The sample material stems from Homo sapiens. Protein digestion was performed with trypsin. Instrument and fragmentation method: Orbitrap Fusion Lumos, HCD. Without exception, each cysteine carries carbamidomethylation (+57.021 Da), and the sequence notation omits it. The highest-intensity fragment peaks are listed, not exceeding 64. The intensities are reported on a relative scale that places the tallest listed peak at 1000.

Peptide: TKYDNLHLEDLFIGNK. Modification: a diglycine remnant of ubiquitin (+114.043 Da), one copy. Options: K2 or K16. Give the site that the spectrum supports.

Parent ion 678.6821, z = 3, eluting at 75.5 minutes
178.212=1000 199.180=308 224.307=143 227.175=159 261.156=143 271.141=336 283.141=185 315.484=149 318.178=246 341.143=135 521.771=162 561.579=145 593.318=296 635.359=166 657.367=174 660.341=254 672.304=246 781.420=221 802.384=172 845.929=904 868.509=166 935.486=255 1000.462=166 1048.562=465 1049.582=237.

K2 bears the modification, and the peptide is TK(+114.04)YDNLHLEDLFIGNK. The assignment to K2 agrees with y(10)^2 at 593.318, y(14)^2 at 845.929 and y(9) at 1048.562, while the assignment to K16 does not.

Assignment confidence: 99%
Fragment matches: 261.156 [y(2)], 318.178 [y(3)], 593.318 [y(10)^2], 802.384 [b(12)^2], 845.929 [y(14)^2], 935.486 [y(8)], 1048.562 [y(9)]